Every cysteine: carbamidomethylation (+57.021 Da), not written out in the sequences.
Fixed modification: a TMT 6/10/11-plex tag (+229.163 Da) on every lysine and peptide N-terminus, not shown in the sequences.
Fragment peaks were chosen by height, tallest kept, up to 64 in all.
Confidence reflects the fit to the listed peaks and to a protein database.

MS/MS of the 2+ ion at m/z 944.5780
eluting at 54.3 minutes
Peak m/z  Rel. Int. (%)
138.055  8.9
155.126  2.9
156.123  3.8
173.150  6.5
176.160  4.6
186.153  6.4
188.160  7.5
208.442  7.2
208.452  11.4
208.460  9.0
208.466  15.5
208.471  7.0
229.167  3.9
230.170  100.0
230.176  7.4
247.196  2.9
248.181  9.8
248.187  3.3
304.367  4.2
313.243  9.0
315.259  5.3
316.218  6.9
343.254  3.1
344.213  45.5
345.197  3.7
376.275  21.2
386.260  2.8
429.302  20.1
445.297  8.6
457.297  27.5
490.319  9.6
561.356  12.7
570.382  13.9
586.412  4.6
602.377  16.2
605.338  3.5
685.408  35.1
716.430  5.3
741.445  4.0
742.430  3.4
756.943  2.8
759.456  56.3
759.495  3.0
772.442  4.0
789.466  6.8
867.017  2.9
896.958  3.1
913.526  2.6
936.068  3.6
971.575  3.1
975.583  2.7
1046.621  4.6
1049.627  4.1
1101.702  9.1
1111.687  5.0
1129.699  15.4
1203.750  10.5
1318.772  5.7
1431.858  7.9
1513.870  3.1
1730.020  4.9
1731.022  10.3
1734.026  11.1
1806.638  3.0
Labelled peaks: y(1) +K (376.275) | y(2) +N (490.319) | y(3) +A (561.356) | y(5) +PT (759.456) | y(7) +SK (1203.750) | y(7)^2+ (602.377) | y(8) +D (1318.772) | y(9) +L (1431.858) | y(9)^2+ (716.430) | b(1) +N (344.213) | b(2) +I (457.297) | b(3) +L (570.382) | b(4) +D (685.408) | b(5) +S (772.442) | b(6) +K (1129.699) | b(10)^2+ (756.943) | y(5)-18 (741.445) | y(5)-17 (742.430) | b(6)-18 (1111.687) | a(1) (316.218) | a(2) (429.302) | a(6) (1101.702) | precursor-17^2+ (936.068) | int(SK) (445.297) | cleaved tag (230.170)
Interpretation: NILDSKPTANK
ID confidence: 0.99
Elemental formula: C75[13C]12H149N18[15N]3O24
Precursor mass error: +0.9 ppm
Share of listed intensity explained: 67%
Order not fixed by the main ion series: P7-T8

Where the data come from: Taxonomy: Homo sapiens. Sample conditions: run type: fraction series; material: cells; fraction: 6. Proteolysis: trypsin. Instrument: Q Exactive HF (fragmentation by HCD).